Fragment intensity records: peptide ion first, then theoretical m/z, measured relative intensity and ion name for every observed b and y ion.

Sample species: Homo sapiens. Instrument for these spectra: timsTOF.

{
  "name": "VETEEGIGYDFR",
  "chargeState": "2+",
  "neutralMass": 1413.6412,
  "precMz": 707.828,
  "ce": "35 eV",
  "mz": [229.118,322.187,330.166,437.214,459.209,588.251,600.278,645.273,657.299,758.357,770.383,827.405,956.447,978.441,1085.490,1186.537,1315.580],
  "RelativeIntensity": [71.1,84.4,41.7,25.0,43.9,54.4,59.4,42.2,100.0,51.1,38.3,78.9,41.7,27.8,32.8,15.6,18.3],
  "ion": ["b2","y2","b3","y3","b4","b5","y4","b6","y5","b7","y6","y7","y8","b9","y9","y10","y11"]
}

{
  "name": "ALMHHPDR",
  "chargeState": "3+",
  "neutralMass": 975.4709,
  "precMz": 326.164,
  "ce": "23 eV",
  "mz": [262.632,290.146,331.162,387.199,396.682,453.224,453.228,524.258,661.316,792.357],
  "RelativeIntensity": [57.7,40.2,41.5,100.0,23.1,28.2,34.6,68.0,25.6,20.5],
  "ion": ["y4^2+","y2","y5^2+","y3","y6^2+","y7^2+","b4","y4","y5","y6"]
}

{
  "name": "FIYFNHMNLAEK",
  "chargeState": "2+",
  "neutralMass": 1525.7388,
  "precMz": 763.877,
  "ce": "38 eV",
  "mz": [261.160,276.155,424.223,460.277,574.320,705.360,822.393,842.419,953.434,956.462,1067.477,1103.530,1180.561,1251.598,1266.594],
  "RelativeIntensity": [100.0,41.4,64.9,45.4,37.4,25.9,80.5,44.3,29.9,35.6,27.6,58.6,50.0,35.6,21.8],
  "ion": ["b2","y2","b3","y4","y5","y6","b6","y7","b7","y8","b8","y9","b9","b10","y10"]
}

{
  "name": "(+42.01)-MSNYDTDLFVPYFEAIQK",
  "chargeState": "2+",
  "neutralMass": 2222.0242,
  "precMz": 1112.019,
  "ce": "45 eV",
  "mz": [275.171,375.133,459.293,538.197,588.335,653.224,735.404,754.271,869.298,898.467,982.382,995.520,1094.588,1129.451,1228.519,1241.656,1469.767,1570.815,1685.842],
  "RelativeIntensity": [17.5,59.0,33.5,75.0,26.0,26.9,51.9,18.4,70.8,31.6,30.7,100.0,64.6,34.4,25.0,40.6,26.4,20.3,11.8],
  "ion": ["y2","b3","y4","b4","y5","b5","y6","b6","b7","y7","b8","y8","y9","b9","b10","y10","y12","y13","y14"]
}

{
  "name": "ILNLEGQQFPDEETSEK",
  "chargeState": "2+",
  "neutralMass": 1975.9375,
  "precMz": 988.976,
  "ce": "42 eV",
  "mz": [341.218,454.302,464.235,583.345,640.366,722.320,837.347,896.484,934.400,1043.552,1081.468,1523.650],
  "RelativeIntensity": [55.7,27.8,100.0,40.2,77.3,100.0,99.0,90.7,99.0,84.5,38.1,73.2],
  "ion": ["b3","b4","y4","b5","b6","y6","y7","b8","y8","b9","y9","y13"]
}

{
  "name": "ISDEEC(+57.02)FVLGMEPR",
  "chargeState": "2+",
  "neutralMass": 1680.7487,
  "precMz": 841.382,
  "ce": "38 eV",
  "mz": [272.172,316.150,401.214,445.193,532.255,574.235,589.276,702.360,734.266,801.429,881.335,948.497,980.403,1093.487,1108.528,1150.509,1237.570,1281.549,1366.613,1410.592,1481.640,1568.672],
  "RelativeIntensity": [48.5,34.0,66.0,67.0,58.7,79.9,100.0,83.5,27.3,61.9,22.7,47.9,47.4,43.3,30.9,47.9,29.4,23.7,18.0,26.8,21.7,21.7],
  "ion": ["y2","b3","y3","b4","y4","b5","y5","y6","b6","y7","b7","y8","b8","b9","y9","b10","y10","b11","y11","b12","y12","y13"]
}

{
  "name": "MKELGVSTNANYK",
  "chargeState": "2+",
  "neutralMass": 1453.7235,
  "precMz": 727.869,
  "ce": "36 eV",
  "mz": [260.143,310.176,389.185,424.219,495.256,502.269,559.291,609.299,658.359,710.347,797.379,846.439,896.447,953.469,960.482,1031.519,1066.553,1145.562,1195.595,1308.625,1323.690],
  "RelativeIntensity": [89.1,62.5,51.6,50.0,39.1,58.6,32.0,57.0,75.8,28.1,100.0,27.3,32.0,37.5,31.2,76.6,64.1,53.9,86.7,78.1,58.6],
  "ion": ["b2","y2","b3","y3","y4","b4","b5","y5","b6","y6","y7","b8","y8","y9","b9","b10","y10","b11","y11","b12","y12"]
}

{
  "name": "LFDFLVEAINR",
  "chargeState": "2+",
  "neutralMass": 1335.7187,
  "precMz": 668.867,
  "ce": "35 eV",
  "mz": [261.160,289.162,376.187,402.246,473.283,523.255,602.326,636.339,701.394,735.408,814.478,864.450,935.487,961.547,1076.573,1223.642],
  "RelativeIntensity": [15.3,8.2,41.0,7.0,25.7,11.6,56.8,3.5,100.0,4.6,45.7,2.4,1.5,22.0,27.1,1.7],
  "ion": ["b2","y2","b3","y3","y4","b4","y5","b5","y6","b6","y7","b7","b8","y8","y9","y10"]
}

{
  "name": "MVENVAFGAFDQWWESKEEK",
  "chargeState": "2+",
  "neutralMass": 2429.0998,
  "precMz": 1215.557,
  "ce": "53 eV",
  "mz": [474.202,573.270,620.325,644.307,749.368,791.376,919.434,935.447,1249.585,1364.612],
  "RelativeIntensity": [64.0,100.0,81.1,39.6,72.9,68.5,77.5,68.5,31.5,46.9],
  "ion": ["b4","b5","y5","b6","y6","b7","b9","y7","y9","y10"]
}

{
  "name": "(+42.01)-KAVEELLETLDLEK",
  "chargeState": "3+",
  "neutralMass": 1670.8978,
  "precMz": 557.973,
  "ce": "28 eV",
  "mz": [356.697,424.224,504.266,599.304,712.388,751.403,825.472,847.441,954.514,960.525,1202.651],
  "RelativeIntensity": [57.5,82.8,100.0,49.2,37.3,82.8,73.1,48.5,62.0,57.5,26.9],
  "ion": ["b6^2+","y7^2+","y4","b5","b6","y13^2+","b7","y7","b8","y8","y10"]
}

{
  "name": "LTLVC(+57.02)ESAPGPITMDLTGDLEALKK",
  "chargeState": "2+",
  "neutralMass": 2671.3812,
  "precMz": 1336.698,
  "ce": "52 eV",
  "mz": [459.329,701.456,716.365,803.397,874.434,971.487,1028.508,1087.636,1470.733,1585.760],
  "RelativeIntensity": [71.3,89.4,58.5,88.3,39.4,83.0,56.4,100.0,46.8,76.6],
  "ion": ["y4","y6","b6","b7","b8","b9","b10","y10","b14","b15"]
}

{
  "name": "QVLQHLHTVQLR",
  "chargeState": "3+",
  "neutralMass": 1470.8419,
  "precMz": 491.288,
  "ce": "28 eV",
  "mz": [288.203,341.218,360.214,377.222,416.262,428.743,433.764,479.267,502.293,515.330,528.801,566.323,606.336,616.378,622.865,649.372,672.399,719.420,753.437,856.479,866.521,1003.580],
  "RelativeIntensity": [59.1,44.3,29.5,21.0,87.5,56.2,46.0,72.2,83.5,100.0,37.5,60.8,61.9,48.3,59.1,56.8,61.9,18.8,75.0,22.2,88.6,39.2],
  "ion": ["y2","b3","b6^2+","y6^2+","y3","b7^2+","y7^2+","b8^2+","y8^2+","y4","b9^2+","y9^2+","b5","y5","y10^2+","b11^2+","y11^2+","b6","y6","b7","y7","y8"]
}

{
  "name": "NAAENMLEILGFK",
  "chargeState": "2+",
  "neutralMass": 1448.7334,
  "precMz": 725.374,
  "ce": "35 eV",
  "mz": [257.124,294.181,351.203,386.167,464.287,500.210,577.371,631.250,706.413,744.334,819.497,873.377,950.538,986.461,1064.581,1099.545,1156.567,1193.623,1264.661,1303.635],
  "RelativeIntensity": [43.4,39.2,100.0,26.3,14.2,16.7,15.5,40.9,78.0,11.2,72.3,6.1,68.8,30.5,40.3,11.0,11.4,25.0,30.3,7.8],
  "ion": ["b3","y2","y3","b4","y4","b5","y5","b6","y6","b7","y7","b8","y8","b9","y9","b10","b11","y10","y11","b12"]
}

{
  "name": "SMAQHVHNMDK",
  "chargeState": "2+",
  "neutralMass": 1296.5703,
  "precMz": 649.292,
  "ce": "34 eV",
  "mz": [290.117,393.180,507.223,555.234,644.282,654.303,743.350,791.362,880.409,905.405,1008.468,1036.445,1151.472],
  "RelativeIntensity": [54.5,68.3,77.2,61.8,100.0,61.8,62.6,61.8,31.7,77.2,49.6,42.3,46.3],
  "ion": ["b3","y3","y4","b5","y5","b6","y6","b7","y7","b8","y8","b9","b10"]
}